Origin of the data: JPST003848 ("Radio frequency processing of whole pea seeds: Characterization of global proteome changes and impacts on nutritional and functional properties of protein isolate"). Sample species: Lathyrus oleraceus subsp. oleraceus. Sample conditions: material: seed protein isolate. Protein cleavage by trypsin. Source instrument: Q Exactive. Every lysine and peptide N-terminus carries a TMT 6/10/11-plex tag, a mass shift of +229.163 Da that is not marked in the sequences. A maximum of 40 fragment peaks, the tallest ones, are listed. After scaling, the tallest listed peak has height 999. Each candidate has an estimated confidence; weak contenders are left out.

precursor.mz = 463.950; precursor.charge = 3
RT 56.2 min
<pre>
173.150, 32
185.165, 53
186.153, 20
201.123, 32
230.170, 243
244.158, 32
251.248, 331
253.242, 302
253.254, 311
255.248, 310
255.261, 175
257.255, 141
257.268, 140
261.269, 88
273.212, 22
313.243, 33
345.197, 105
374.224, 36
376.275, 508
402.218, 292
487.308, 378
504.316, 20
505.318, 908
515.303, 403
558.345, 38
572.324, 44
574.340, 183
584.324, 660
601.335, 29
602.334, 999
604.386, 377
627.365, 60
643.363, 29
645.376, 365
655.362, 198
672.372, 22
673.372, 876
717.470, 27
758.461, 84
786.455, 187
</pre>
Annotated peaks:
y1	376.275
y2	505.318
y3	604.386
y4	717.470
b1	345.197
b2	402.218
b3	515.303
b4	602.334
b5	673.372
b6	786.455
y2-H2O^2+	244.158
b4-H2O	584.324
b5-H2O	655.362
a2	374.224
a3	487.308
a4	574.340
a5	645.376
a6	758.461
internal-LS	201.123
whole tag	230.170
Ranked matches:
* DGLSALVEK (confidence 99%)
Mods: only the fixed ones
Elemental formula: C56[13C]8H110N12[15N]2O19
Bonds covered: 8 of 8
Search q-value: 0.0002
Protein: Serpin domain-containing protein (KIW84_051541, A0A9D4WMC9)
Protein positions: 246-254
Protein's organism: Pisum sativum
Observed mass: 1388.828 Da
Order not shown by the fragments: none